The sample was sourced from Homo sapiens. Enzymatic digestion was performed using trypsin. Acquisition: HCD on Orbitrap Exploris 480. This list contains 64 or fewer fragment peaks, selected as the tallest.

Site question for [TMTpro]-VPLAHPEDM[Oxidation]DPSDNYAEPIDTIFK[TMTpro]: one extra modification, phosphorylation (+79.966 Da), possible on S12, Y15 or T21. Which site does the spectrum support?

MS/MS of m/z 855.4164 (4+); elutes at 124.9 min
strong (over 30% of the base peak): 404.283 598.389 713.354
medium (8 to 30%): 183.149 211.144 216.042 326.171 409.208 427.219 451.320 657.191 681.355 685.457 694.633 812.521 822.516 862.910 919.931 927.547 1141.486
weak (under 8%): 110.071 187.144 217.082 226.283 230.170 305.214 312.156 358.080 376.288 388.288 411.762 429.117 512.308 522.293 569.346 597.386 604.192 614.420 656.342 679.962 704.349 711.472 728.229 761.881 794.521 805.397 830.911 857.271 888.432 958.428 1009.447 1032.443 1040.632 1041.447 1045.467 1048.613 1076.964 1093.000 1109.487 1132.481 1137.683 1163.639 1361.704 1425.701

It is Y15, and not S12, that fits b12++ at 805.397, b13++ at 862.910 and b14++ at 919.931. ion(s): y4 at 812.521, y5 at 927.547 and b17++ at 1141.486 | fits: Y15 | does not fit: T21. The modification is located at Y15, i.e. [TMTpro]-VPLAHPEDM[Oxidation]DPSDNY[Phospho]AEPIDTIFK[TMTpro].

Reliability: very strong, 99%
Peak annotations:
- 451.32: y1
- 598.39: y2
- 711.47: y3
- 812.52: y4
- 927.55: y5
- 1040.63: y6
- 1137.68: y7
- 569.35: y7++
- 404.28: b1
- 614.42: b3
- 685.46: b4
- 822.52: b5
- 411.76: b5++
- 1048.61: b7
- 1163.64: b8
- 1425.70: b10
- 713.35: b10++
- 761.88: b11++
- 805.40: b12++
- 862.91: b13++
- 919.93: b14++
- 1041.45: b15++
- 1076.96: b16++
- 1141.49: b17++
- 512.31: y6-NH3++
- 1361.70: b10-CH4SO
- 704.35: b10-H2O++
- 1032.44: b15-H2O++
- 1132.48: b17-H2O++
- 376.29: a1
- 794.52: a5
- 183.15: internal-PL-CO
- 211.14: internal-PL
- 217.08: internal-DT
- 326.17: internal-PID
- 358.08: internal-NY[Phospho]
- 427.22: internal-PIDT
- 429.12: internal-NY[Phospho]A
- 604.19: internal-PEDM[Oxidation]D
- 657.19: internal-PSDNY[Phospho]
- 728.23: internal-PSDNY[Phospho]A
- 110.07: H immonium
- 216.04: Y(ph) immonium
- 305.21: cleaved tag